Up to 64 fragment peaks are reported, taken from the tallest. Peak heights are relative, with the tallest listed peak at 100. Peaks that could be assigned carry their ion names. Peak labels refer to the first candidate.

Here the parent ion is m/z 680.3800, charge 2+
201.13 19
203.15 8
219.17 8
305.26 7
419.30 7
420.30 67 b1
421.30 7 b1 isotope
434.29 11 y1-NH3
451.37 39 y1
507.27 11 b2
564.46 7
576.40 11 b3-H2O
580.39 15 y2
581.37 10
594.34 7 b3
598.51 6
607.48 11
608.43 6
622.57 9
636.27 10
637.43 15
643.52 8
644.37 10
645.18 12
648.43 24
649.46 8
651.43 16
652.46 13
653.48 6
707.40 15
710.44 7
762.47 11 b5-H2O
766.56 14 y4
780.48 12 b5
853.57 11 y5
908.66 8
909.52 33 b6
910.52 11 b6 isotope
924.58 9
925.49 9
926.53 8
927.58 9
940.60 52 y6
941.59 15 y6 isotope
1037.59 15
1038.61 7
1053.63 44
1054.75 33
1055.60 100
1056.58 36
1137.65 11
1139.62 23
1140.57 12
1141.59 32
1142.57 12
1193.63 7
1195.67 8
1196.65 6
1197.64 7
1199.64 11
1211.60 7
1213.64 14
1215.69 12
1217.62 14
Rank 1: (itraq8)-DSSSVEK(itraq8)
Certainty: 95%
Also possible: -
PTMs: an iTRAQ 8-plex tag on the N-terminus and an iTRAQ 8-plex tag on K7; Formula: C43[13C]14H98N14[15N]2O21; Calculated monoisotopic mass: 1358.7503 Da; Error: -3.6 ppm; Matched intensity: 32%; Backbone bonds with an ion: 5 of 6; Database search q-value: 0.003

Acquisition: The sample was obtained from Rattus rattus. The sample: material: INS-1E insulinoma cells; strain: INS-1E. Digestion: trypsin. MS2 spectra: CID, acquired on LTQ Orbitrap Velos. Expect fragment mass errors of up to 0.5 m/z.